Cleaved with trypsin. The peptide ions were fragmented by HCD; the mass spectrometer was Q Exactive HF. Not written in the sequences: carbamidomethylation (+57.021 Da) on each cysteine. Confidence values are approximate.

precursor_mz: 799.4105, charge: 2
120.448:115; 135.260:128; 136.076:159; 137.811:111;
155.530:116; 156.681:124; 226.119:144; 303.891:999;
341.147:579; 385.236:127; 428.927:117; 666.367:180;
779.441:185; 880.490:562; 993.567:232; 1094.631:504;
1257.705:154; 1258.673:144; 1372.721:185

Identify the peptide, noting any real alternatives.
PGADYTITLYAVTGR
Estimated confidence: strong, 90%

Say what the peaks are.
136.076 imm. Y | 226.119 b3 | 341.147 b4 | 666.367 y6 | 779.441 y7 | 880.490 y8 | 993.567 y9 | 1094.631 y10 | 1257.705 y11 | 1372.721 y12

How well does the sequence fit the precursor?
Theoretical m/z 799.4147; mass error -5.2 ppm.